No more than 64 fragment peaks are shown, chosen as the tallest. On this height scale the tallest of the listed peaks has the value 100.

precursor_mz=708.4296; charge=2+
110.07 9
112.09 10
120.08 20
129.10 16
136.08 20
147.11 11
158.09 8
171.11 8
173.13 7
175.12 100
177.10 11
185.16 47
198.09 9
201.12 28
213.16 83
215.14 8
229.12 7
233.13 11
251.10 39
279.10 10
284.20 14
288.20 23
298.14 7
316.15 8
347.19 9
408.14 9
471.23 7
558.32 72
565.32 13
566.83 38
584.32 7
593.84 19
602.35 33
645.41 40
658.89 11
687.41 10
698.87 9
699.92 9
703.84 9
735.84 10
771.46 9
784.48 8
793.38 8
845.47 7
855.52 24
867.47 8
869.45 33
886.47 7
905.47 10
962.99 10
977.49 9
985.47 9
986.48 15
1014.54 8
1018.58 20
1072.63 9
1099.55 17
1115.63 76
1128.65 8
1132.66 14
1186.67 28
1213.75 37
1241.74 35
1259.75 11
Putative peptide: VLAPYARPIFLR
Probability correct: 0.99
Modified residues: none
Monoisotopic mass: 1414.8449 Da
Bond coverage: 6 of 11
Protein: Long-chain fatty acid transport protein 1 (SLC27A1, Q6PCB7)
Species: Homo sapiens
Neutral mass: 1414.845 Da
Order not shown by the fragments: P4-R7, P8-F10
Fragment annotation:
112.09 immonium R-17
120.08 immonium F
136.08 immonium Y
158.09 y1-17
175.12 y1
185.16 a2
213.16 b2
284.20 b3
288.20 y2
558.32 y9-17^2+
566.83 y9^2+
593.84 y10-17^2+
602.35 y10^2+
645.41 y5
658.89 y11^2+
699.92 parent-17^2+
771.46 b7
784.48 y6-17
855.52 y7-17
1018.58 y8-17
1115.63 y9-17
1128.65 b10
1132.66 y9
1186.67 y10-17
1213.75 a11
1241.74 b11

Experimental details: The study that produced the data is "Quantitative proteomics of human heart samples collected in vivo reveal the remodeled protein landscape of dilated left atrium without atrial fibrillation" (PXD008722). The biological material was derived from Homo sapiens. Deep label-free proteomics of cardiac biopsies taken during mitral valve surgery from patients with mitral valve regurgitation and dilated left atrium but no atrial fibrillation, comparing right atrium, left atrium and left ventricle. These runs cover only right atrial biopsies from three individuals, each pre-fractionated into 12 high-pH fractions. Experimental condition: material: right atrium biopsy; clinical group: mitral valve regurgitation; fraction: 8. Enzyme: trypsin. MS/MS on Q Exactive, fragmentation by HCD.